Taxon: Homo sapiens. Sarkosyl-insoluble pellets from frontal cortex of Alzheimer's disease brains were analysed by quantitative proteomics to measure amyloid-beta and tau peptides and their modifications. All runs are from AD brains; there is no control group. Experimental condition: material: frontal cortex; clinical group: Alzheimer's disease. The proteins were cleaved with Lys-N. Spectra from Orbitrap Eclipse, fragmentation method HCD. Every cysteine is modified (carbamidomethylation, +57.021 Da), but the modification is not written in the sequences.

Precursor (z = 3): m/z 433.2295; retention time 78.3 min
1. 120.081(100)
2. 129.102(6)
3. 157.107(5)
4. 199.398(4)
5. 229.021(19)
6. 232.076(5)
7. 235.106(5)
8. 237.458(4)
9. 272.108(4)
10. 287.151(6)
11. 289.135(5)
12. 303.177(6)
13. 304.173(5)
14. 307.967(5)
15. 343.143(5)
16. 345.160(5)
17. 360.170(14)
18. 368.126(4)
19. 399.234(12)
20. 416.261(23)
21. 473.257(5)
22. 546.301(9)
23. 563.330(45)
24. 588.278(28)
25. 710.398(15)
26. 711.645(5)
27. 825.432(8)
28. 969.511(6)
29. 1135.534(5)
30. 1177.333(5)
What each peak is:
y3: 416.26
y4: 563.33
y5: 710.40
y6: 825.43
b2: 289.14
b3: 360.17
b4: 473.26
b5: 588.28
y3-NH3: 399.23
y4-NH3: 546.30
b2-NH3: 272.11
b3-NH3: 343.14
internal CA: 232.08
internal CAL: 345.16
immonium F: 120.08
Proposed peptide: KCALDFFRQI
Probability correct: 99%
Close rivals: -
Molecular formula: C59H92N16O15S
Theoretical neutral mass: 1296.6649 Da
Precursor error: +1.4 ppm
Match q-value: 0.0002
Protein's organism: Homo sapiens
Measured neutral mass: 1296.667 Da
Order not fixed by the main ion series: K1-C2, R8-I10